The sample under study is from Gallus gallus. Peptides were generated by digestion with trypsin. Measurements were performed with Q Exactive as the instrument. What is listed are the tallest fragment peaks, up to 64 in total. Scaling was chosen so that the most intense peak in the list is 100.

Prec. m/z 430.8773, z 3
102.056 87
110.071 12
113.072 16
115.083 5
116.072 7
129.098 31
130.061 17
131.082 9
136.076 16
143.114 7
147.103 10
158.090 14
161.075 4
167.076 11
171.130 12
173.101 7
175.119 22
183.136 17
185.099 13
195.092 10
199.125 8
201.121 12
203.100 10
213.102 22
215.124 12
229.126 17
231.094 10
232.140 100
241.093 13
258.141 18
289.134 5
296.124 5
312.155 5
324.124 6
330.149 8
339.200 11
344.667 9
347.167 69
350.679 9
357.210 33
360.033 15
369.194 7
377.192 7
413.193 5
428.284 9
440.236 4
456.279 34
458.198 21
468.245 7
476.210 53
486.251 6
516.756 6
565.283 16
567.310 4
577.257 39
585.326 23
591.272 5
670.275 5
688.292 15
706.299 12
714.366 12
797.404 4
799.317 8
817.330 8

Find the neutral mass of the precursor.
Evaluating 3 × (m/z − 1.00728) gives 1289.610 Da.

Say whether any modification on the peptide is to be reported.
Affirmative: deamidation on N9.

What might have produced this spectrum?
1. KEVVEETEN(+0.98)GR (99%)

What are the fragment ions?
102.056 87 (imm. E)
110.071 12 (?)
113.072 16 (?)
115.083 5 (?)
116.072 7 (?)
129.098 31 (?)
130.061 17 (?)
131.082 9 (?)
136.076 16 (?)
143.114 7 (?)
147.103 10 (?)
158.090 14 (y1-NH3)
161.075 4 (?)
167.076 11 (?)
171.130 12 (?)
173.101 7 (?)
175.119 22 (y1)
183.136 17 (?)
185.099 13 (?)
195.092 10 (?)
199.125 8 (?)
201.121 12 (?)
203.100 10 (?)
213.102 22 (?)
215.124 12 (?)
229.126 17 (?)
231.094 10 (?)
232.140 100 (y2)
241.093 13 (?)
258.141 18 (b2)
289.134 5 (y5++)
296.124 5 (?)
312.155 5 (?)
324.124 6 (?)
330.149 8 (?)
339.200 11 (b3-H2O)
344.667 9 (?)
347.167 69 (y3)
350.679 9 (?)
357.210 33 (b3)
360.033 15 (?)
369.194 7 (?)
377.192 7 (?)
413.193 5 (?)
428.284 9 (a4)
440.236 4 (?)
456.279 34 (b4)
458.198 21 (y4-H2O)
468.245 7 (?)
476.210 53 (y4)
486.251 6 (?)
516.756 6 (?)
565.283 16 (?)
567.310 4 (b5-H2O)
577.257 39 (y5)
585.326 23 (b5)
591.272 5 (?)
670.275 5 (?)
688.292 15 (y6-H2O)
706.299 12 (y6)
714.366 12 (b6)
797.404 4 (b7-H2O)
799.317 8 (?)
817.330 8 (y7-H2O)

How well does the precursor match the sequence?
Since the calculated m/z is 430.8773, the error works out to +0.1 ppm.